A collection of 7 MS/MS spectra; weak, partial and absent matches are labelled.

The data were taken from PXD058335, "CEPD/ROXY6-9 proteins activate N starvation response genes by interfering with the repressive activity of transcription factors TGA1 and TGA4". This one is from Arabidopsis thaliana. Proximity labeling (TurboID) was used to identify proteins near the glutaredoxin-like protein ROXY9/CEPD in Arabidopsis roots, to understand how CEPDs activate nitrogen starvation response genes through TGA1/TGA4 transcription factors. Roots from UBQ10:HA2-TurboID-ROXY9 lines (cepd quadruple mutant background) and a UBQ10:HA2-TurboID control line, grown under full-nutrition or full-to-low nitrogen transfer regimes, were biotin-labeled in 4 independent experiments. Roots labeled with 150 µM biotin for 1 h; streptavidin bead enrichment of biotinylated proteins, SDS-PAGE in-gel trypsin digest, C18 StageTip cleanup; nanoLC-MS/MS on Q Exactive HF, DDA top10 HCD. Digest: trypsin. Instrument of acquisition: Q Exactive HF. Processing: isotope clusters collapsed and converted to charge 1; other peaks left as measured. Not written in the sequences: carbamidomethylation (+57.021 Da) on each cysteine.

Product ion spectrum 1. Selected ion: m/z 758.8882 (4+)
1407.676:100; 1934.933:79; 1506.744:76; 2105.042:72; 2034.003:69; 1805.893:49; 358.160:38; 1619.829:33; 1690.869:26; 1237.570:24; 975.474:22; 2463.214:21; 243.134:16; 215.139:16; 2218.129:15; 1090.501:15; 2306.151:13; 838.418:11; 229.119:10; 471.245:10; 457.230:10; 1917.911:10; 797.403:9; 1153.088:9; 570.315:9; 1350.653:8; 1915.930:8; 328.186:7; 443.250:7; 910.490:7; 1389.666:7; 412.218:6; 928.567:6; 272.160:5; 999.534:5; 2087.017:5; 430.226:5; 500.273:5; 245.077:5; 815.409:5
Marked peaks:
838.418  y7
975.474  y8 +H
1090.501  y9 +D
1237.570  y10 +F
1350.653  y11 +L
1407.676  y12 +G
1506.744  y13 +V
1619.829  y14 +L
1690.869  y15 +A
1805.893  y16 +D
1934.933  y17 +E
2034.003  y18 +V
2105.042  y19 +A
2218.129  y20 +L
1153.088  y21++ +S
2463.214  y23 +SA
243.134  b2 +IE
358.160  b3 +D
471.245  b4 +L
570.315  b5 +V
815.409  b8 +SAS
999.534  b10 +LA
1389.666  y12-H2O
1917.911  y17-NH3
2087.017  y19-H2O
797.403  b8-H2O
910.490  b9-H2O
215.139  a2
443.250  a4
229.119  int. DL
245.077  int. ED
272.160  int. ASL
328.186  int. DLV
457.230  int. EDLV
Match: IEDLVSASLAVEDALVGLFDHSD[-18.0106]HTLQR, more likely than not, 65%; IEDLVSASLAVEDALVGLFDHSDHT[-18.0106]LQR, less likely, 10%; IEDLVSASLAVEDALVGLFDHS[-18.0106]DHTLQR, less likely, 5%

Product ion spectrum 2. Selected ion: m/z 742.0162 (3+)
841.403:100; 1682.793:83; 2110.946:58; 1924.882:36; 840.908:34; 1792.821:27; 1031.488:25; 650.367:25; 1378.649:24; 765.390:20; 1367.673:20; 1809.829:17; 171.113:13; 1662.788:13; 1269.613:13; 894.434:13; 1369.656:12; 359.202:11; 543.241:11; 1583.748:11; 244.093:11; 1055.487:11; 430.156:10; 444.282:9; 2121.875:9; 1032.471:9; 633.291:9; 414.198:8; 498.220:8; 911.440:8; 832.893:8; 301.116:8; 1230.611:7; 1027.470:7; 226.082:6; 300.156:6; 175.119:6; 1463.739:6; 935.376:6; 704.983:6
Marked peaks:
175.119  y1 +R
650.367  y6
765.390  y7 +N[+0.9840]
894.434  y8 +E
1031.488  y9 +H
841.403  y15++
1924.882  y17 +NE
1027.470  y18++ +E
2110.946  y19 +G
171.113  b2 +IG
300.156  b3 +E
414.198  b4 +N
543.241  b5 +E
832.893  y15-NH3++
1792.821  y16-H2O
226.082  int. EN-H2O
244.093  int. EN
301.116  int. GEN
430.156  int. GENE
Match: IGENEPSEHSIHEN[+0.9840]AYGLAR, almost certain, 99%
Explained intensity: 55%
Backbone bonds with an ion: 10 of 19
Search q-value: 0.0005

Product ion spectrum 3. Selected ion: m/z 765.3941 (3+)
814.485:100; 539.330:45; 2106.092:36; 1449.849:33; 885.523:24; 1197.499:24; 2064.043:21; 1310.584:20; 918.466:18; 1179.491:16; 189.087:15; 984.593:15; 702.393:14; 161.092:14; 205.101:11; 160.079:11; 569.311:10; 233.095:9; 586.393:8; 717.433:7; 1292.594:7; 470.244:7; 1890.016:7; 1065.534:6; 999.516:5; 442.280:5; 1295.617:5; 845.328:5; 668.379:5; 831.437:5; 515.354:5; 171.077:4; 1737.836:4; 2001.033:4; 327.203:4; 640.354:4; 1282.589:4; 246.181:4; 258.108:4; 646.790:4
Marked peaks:
246.181  y2 +VK
515.354  y5 +GLV
586.393  y6 +A
717.433  y7 +M
814.485  y8 +P
885.523  y9 +A
984.593  y10 +V
1449.849  y15
1890.016  y19
2106.092  y21 +SE
189.087  b2 +TS
845.328  b8
1197.499  b12
1310.584  b13 +I
2001.033  y20-H2O
171.077  b2-H2O
258.108  b3-H2O
1179.491  b12-H2O
646.790  b13-H2O++
1065.534  b22-H2O++
161.092  a2
1282.589  a13
470.244  int. PMAGL
569.311  int. PMAGLV
Match: TSSETS[+27.9949]SHPPGTIVAPMAGLVVK, less likely, 35%; TSSETSS[+27.9949]HPPGTIVAPMAGLVVK, less likely, 35%; TSSET[+27.9949]SSHPPGTIVAPMAGLVVK, less likely, 20%

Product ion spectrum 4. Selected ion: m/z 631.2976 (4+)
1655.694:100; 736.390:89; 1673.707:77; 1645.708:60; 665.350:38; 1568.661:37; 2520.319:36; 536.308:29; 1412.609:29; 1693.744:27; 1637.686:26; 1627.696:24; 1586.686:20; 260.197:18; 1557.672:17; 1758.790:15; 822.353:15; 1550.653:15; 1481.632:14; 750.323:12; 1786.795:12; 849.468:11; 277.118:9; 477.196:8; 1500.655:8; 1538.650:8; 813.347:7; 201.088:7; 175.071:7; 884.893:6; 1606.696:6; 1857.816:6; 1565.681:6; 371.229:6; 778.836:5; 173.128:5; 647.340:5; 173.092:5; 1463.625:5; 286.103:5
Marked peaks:
260.197  y2 +LK
536.308  y4 +FE
665.350  y5 +E
736.390  y6 +A
849.468  y7 +I
1693.744  y15
175.071  b2 +SS
1412.609  b13
1586.686  b15 +SS
1673.707  b16 +S
1786.795  b17 +I
1857.816  b18 +A
371.229  y3-H2O
647.340  y5-H2O
286.103  b3-H2O
1481.632  b14-H2O
1568.661  b15-H2O
1655.694  b16-H2O
1645.708  a16
1758.790  a17
173.092  int. EA-CO
201.088  int. EA
277.118  int. EF
477.196  int. AEFE
Match: SSEVEALISEITDSSSIAEFELK + a calcium ion in place of two protons (+37.947 Da) (site open), about even, 40%

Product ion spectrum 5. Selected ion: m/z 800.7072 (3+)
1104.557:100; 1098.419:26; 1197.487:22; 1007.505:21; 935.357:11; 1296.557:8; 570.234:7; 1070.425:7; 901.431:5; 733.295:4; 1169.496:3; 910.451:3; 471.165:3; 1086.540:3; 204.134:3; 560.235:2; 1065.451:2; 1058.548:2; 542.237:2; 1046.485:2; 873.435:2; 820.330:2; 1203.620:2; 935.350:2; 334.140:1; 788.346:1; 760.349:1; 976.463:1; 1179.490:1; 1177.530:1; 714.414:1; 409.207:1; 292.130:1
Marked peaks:
204.134  y2 +GK
910.451  y8
1007.505  y9 +P
1104.557  y10 +P
1203.620  y11 +V
471.165  b4
570.234  b5 +V
733.295  b6 +Y
820.330  b7 +S
935.357  b8 +D
1098.419  b9 +Y
1197.487  b10 +V
1296.557  b11 +V
1086.540  y10-H2O
542.237  a5
1070.425  a9
1169.496  a10
560.235  int. PPSYD
Match: MDSHVYSDYVVPPSYDS[+27.9949]LLGK, about even, 45%; MDSHVYSDYVVPPS[+27.9949]YDSLLGK, about even, 45%

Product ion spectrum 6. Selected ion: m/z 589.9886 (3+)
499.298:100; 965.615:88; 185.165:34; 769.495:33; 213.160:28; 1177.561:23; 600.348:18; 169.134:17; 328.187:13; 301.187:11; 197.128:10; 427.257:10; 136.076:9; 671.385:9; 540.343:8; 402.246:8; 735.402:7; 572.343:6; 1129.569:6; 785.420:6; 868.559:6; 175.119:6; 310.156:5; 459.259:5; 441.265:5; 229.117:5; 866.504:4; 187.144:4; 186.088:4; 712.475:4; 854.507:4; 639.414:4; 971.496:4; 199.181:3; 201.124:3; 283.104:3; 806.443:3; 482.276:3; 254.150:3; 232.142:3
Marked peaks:
175.119  y1 +R
232.142  y2 +G
402.246  y4 +GL
499.298  y5 +P
600.348  y6 +T
671.385  y7 +A
785.420  y8 +N
971.496  y10 +S[+27.9949]A
1129.569  y12 +SA
213.160  b2 +VL
427.257  b4 +VD
540.343  b5 +I
639.414  b6 +V
482.276  y5-NH3
185.165  a2
186.088  int. AN
201.124  int. DI-CO
229.117  int. DI
328.187  int. LVD
Match: VLVDIVSAS[+27.9949]ANATPGLGR, more likely than not, 75%; VLVDIVS[+27.9949]ASANATPGLGR, less likely, 10%

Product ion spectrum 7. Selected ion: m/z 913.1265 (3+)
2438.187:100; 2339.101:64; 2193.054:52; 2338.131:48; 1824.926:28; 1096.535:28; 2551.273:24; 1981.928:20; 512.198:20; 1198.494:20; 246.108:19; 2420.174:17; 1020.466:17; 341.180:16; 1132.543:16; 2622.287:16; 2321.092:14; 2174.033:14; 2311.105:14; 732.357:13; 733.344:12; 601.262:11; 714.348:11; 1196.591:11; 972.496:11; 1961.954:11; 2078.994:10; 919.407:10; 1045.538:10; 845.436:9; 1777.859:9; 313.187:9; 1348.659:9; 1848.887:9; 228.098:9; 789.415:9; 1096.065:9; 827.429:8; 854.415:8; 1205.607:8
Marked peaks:
246.108  b3 +SGT
732.357  b7
845.436  b8 +L
1045.538  b10 +AE
1198.494  b11 +D[+37.9469]
1981.928  b19
2078.994  b20 +P
1096.535  b21++ +L
2339.101  b22 +F
2438.187  b23 +V
2551.273  b24 +I
2622.287  b25 +A
228.098  b3-H2O
341.180  b4-H2O
601.262  b6-H2O
714.348  b7-H2O
827.429  b8-H2O
2174.033  b21-H2O
2321.092  b22-H2O
2420.174  b23-H2O
Match: SGTIMELLAEDGKPVSVDTPLFVIAP with a calcium ion in place of two protons (+37.947 Da) (unlocalised), about even, 40%